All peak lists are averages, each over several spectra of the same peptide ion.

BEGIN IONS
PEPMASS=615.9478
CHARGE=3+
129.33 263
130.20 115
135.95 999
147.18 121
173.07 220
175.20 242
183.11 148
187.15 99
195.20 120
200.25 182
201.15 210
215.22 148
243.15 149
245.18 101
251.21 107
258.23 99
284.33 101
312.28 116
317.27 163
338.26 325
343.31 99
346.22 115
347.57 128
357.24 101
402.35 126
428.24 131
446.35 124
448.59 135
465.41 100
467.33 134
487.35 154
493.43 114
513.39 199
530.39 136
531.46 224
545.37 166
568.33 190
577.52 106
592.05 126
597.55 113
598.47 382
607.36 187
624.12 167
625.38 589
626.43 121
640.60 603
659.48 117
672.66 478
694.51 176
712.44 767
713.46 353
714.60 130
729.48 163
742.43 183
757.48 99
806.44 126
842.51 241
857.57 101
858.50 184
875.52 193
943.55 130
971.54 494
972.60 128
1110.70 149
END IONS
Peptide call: IEIHGYEEYSGTEYR
Conf.: 0.99
Monoisotopic mass: 1844.8217 Da
Assigned peaks:
- y1, 175.20
- y2, 338.26
- y3, 467.33
- y4, 568.33
- y5, 625.38
- y6, 712.44
- y7, 875.52
- b2, 243.15
- b4, 493.43
- b7, 842.51
- b8, 971.54
- y5-H2O, 607.36
- a2, 215.22
- a4, 465.41
- y5+i, 626.43
- b8+i, 972.60

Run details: The sample under study is from Zea mays. Fragmentation method: HCD. Fragment m/z values are accurate only to about 0.5.